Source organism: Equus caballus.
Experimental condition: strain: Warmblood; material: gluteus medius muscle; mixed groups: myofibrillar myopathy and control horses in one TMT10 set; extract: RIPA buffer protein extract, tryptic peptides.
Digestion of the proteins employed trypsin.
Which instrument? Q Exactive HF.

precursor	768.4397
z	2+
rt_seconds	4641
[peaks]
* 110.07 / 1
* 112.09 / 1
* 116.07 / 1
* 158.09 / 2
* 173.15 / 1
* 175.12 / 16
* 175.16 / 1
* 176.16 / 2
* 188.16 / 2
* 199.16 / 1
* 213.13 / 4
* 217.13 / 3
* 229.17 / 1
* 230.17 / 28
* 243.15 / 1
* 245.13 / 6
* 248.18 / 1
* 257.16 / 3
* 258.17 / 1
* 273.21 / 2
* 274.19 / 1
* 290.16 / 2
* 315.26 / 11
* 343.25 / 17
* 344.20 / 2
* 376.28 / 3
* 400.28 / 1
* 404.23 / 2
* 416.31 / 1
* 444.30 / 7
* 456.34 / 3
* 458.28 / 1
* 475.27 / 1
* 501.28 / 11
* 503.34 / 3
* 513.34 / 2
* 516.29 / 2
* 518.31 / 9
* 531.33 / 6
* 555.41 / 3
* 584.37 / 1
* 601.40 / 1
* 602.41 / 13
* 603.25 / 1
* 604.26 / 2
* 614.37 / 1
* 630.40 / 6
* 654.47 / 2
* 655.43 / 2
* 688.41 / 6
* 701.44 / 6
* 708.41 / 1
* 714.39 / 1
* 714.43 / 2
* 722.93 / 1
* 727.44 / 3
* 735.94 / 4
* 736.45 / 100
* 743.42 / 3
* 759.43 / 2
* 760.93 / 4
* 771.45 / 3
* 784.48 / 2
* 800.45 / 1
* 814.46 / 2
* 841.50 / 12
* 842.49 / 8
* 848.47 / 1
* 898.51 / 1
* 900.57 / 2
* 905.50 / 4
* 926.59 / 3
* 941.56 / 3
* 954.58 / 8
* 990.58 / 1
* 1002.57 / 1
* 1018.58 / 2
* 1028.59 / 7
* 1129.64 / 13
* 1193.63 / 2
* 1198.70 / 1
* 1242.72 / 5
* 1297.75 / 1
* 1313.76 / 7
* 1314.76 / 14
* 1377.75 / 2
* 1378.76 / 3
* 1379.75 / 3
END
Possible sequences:
- (tmt)-LTSVAM(ox)GIPFVR - 0.99
Mods: a TMT 6/10/11-plex tag on the N-terminus and oxidation on M6; Molecular formula: C67[13C]4H119N16[15N]O18S; Calculated mass: 1534.8744 Da; Mass error: -6.2 ppm; Matched intensity: 72%
Assignments: 736.45 is parent-CH4SO(2+) | 230.17 is whole tag | 343.25 is b(1) | 175.12 is y(1) | 1129.64 is y(11)-CH4SO | 602.41 is a(4) | 841.50 is b(7)-CH4SO | 315.26 is a(1) | 501.28 is y(4)-NH3 | 518.31 is y(4) | 954.58 is b(8)-CH4SO | 842.49 is y(8)-CH4SO | 1028.59 is y(10)-CH4SO | 444.30 is b(2) | 531.33 is b(3) | 701.44 is b(5) | 630.40 is b(4) | 688.41 is y(6) | 905.50 is b(7) | 771.45 is y(7)-CH4SO | 257.16 is y(2)-NH3 | 941.56 is y(9)-CH4SO | 503.34 is a(3) | 1193.63 is y(11) | 344.20 is int PFV | 759.43 is parent-H2O(2+) | 158.09 is y(1)-NH3 | 784.48 is b(6)-CH4SO | 1018.58 is b(8) | 404.23 is y(3)-NH3 | 416.31 is a(2) | 614.37 is y(5)-NH3 | 848.47 is b(6) | 112.09 is Imm-R-NH3 | 1198.70 is b(10)-CH4SO | 274.19 is y(2) | 990.58 is a(8)